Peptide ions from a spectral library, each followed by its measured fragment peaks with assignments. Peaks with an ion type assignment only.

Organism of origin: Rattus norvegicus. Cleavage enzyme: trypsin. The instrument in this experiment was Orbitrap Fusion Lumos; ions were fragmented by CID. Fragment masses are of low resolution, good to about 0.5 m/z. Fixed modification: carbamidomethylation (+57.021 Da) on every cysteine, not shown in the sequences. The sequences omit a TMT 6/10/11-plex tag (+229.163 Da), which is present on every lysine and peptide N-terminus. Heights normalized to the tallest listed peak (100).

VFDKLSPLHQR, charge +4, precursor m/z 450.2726
```text
175.1 2.9 (y1)
220.8 11.8 (y3^2+)
303.2 12.9 (y2)
325.9 47.0 (y5^2+)
329.2 4.2 (b1)
369.3 12.7 (y6^2+)
403.4 17.7 (y8^3+)
440.2 45.7 (y3)
445.9 23.7 (prec-H2O^4+)
474.9 100.0 (b4^2+)
531.5 71.4 (b5^2+)
553.3 12.1 (y4)
554.2 3.3 (y4 iso1)
566.0 46.0 (b6-H2O^2+)
574.8 70.5 (b6^2+)
591.3 11.7 (b3)
592.3 4.7 (b3 iso1)
650.4 45.4 (y5)
651.4 13.3 (y5 iso1)
680.1 27.7 (b8^2+)
737.4 5.1 (y6)
```
Probability correct: 0.99

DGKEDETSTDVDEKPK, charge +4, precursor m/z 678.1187
```text
345.2 12.5 (b1)
376.2 5.8 (y1)
380.5 4.3 (b3^2+)
415.9 22.1 (y3^2+)
444.7 6.8 (b4^2+)
455.3 4.8 (y2-H2O)
473.3 24.8 (y2)
474.3 5.9 (y2 iso1)
480.3 92.2 (y4^2+)
502.4 94.1 (b5^2+)
566.9 15.8 (b6^2+)
587.5 58.8 (y6^2+)
617.3 4.5 (b7^2+)
661.0 4.5 (b8^2+)
695.5 5.7 (y8^2+)
711.4 3.6 (b9^2+)
746.6 33.8 (b14^3+)
768.9 46.6 (b10^2+)
789.4 31.7 (y10^2+ or y15^3+)
818.7 3.8 (b11^2+)
845.0 11.3 (y11-H2O^2+)
854.1 53.7 (y11^2+)
876.1 100.0 (b12^2+)
911.5 5.6 (y12^2+)
940.4 8.7 (b13^2+)
1119.3 3.6 (b14^2+)
```
Probability correct: 0.99

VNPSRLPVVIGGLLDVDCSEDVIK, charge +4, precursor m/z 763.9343
```text
376.3 82.7 (y1)
377.2 8.7 (y1 iso1)
489.4 100.0 (y2)
490.3 15.8 (y2 iso1)
546.9 22.6 (b8^2+)
588.5 9.7 (y3)
596.6 22.5 (b9^2+)
652.9 30.6 (b10^2+)
703.5 11.4 (y4)
710.2 20.9 (b12^2+)
823.1 55.6 (b14^2+)
846.5 8.7 (y13^2+)
880.6 19.5 (b15^2+)
930.4 69.7 (b16^2+)
987.8 17.4 (b17^2+)
1067.6 9.7 (b18^2+)
1233.4 61.7 (b21^2+)
1283.1 37.9 (b22^2+)
```
Probability correct: 0.99

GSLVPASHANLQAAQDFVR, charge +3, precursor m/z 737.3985
```text
421.2 21.2 (y3)
489.9 87.4 (b8^2+)
525.5 58.4 (b9^2+)
582.3 51.6 (b10^2+)
586.3 61.2 (b4)
587.3 27.0 (b4 iso1)
639.0 77.0 (b11^2+)
702.9 74.3 (b12^2+)
728.7 55.0 (y13^2+)
731.5 48.3 (prec-H2O^3+)
754.5 22.9 (b6)
806.5 59.5 (y7)
813.1 23.5 (y15^2+)
841.5 34.5 (b7)
862.4 100.0 (y16^2+)
895.8 44.8 (b16^2+)
934.4 54.9 (y8)
935.5 24.2 (y8 iso1)
1018.5 22.3 (b18^2+)
1047.6 29.4 (y9)
1161.6 61.8 (y10)
1162.6 26.0 (y10 iso1)
1232.8 39.3 (y11)
```
Probability correct: 0.99

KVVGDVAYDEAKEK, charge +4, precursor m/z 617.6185
```text
294.2 9.0 (b1^2+)
343.6 16.8 (b2^2+)
376.3 9.2 (y1)
393.5 19.9 (b3^2+)
421.8 5.6 (b4^2+)
467.5 36.3 (y4^2+)
479.4 100.0 (b5^2+)
505.4 8.4 (y2)
529.0 24.4 (b6^2+)
531.9 63.8 (y5^2+)
564.5 35.8 (b7^2+)
587.5 4.3 (b1)
645.8 8.1 (b8^2+)
670.9 14.0 (y7^2+)
698.3 17.4 (b13^3+)
703.4 54.1 (b9^2+)
706.6 29.4 (y8^2+)
747.0 29.9 (y9-H2O^2+)
756.2 69.6 (y9^2+)
768.2 27.0 (b10^2+)
803.6 6.4 (b11^2+)
813.7 4.1 (y10^2+)
842.1 30.5 (y11^2+)
891.7 18.4 (y12^2+)
```
Probability correct: 0.99